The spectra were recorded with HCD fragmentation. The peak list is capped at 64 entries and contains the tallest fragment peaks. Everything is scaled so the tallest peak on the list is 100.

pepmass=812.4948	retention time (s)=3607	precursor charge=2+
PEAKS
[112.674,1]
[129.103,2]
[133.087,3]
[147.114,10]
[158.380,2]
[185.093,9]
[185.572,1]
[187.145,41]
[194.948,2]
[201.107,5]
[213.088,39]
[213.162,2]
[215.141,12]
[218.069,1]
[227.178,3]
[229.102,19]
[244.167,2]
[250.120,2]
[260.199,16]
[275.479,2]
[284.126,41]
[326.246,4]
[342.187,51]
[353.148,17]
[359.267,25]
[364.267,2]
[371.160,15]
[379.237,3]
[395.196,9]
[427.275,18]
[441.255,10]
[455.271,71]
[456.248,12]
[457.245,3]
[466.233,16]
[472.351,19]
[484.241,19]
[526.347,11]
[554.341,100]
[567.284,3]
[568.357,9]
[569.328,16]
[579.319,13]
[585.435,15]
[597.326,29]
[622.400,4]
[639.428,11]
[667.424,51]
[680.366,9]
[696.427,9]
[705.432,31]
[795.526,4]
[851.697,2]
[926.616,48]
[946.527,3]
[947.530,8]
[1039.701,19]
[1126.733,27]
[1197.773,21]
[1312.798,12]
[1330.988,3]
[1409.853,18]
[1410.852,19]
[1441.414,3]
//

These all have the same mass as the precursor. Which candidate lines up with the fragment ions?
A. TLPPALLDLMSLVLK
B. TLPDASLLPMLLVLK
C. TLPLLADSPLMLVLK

TLPDASLLPMLLVLK, labeled B. In terms of matched b and y ions, the counts are 8 for A, 13 for B and 8 for C.

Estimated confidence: confident
Annotated peaks:
147.11 y1
260.20 y2
359.27 y3
472.35 y4
585.44 y5
926.62 y8
1039.70 y9
1126.73 y10
1197.77 y11
1312.80 y12
1409.85 y13
705.43 y13²⁺
215.14 b2
129.10 y1-H2O
696.43 y13-H2O²⁺
567.28 b6-H2O
680.37 b7-H2O
187.15 a2
284.13 internal PDA
326.25 internal LLV
342.19 internal LPM
371.16 internal PDAS
455.27 internal LLPM
484.24 internal PDASL
554.34 internal PMLLV
597.33 internal PDASLL
667.42 internal PMLLVL
1410.85 y13 iso1